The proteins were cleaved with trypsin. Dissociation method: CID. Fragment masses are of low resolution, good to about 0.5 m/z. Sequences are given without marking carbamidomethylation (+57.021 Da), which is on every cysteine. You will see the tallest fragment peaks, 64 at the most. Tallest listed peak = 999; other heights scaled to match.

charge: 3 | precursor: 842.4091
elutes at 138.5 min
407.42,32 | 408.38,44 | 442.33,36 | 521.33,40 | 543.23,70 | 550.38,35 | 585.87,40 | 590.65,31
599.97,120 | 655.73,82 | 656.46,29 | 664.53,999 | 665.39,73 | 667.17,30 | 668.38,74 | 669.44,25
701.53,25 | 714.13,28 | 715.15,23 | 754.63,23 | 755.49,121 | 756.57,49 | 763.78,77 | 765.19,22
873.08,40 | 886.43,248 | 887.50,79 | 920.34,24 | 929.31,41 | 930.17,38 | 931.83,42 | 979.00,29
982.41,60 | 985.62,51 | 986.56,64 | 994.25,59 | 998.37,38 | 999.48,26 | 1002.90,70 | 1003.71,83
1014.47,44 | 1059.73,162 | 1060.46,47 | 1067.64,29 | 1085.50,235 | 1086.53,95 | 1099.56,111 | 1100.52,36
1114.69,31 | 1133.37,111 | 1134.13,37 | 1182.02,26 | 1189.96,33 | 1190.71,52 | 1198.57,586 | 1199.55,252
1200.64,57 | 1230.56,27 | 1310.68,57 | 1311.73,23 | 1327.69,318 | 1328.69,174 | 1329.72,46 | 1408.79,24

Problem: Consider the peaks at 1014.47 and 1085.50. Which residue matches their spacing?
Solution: Observed 71.03, residue mass 71.04, matched to alanine (A).

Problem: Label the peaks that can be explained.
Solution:
521.33 → y4
668.38 → y5
755.49 → y6
886.43 → y7
985.62 → y8
1099.56 → y9
1230.56 → y10
1327.69 → y11
664.53 → y11++
1003.71 → y17++
1014.47 → b9
1085.50 → b10
543.23 → b10++
1198.57 → b11
599.97 → b11++
1059.73 → b19++
1133.37 → b20++
1310.68 → y11-NH3
655.73 → y11-NH3++ or y11-H2O++
669.44 → y5 13C
887.50 → y7 13C
1086.53 → b10 13C
1100.52 → y9 13C
1199.55 → b11 13C
1311.73 → y11-NH3 13C
1328.69 → y11 13C

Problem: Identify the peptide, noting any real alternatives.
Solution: VTMGMHDELAIPMNVMSFLFNK [0.99]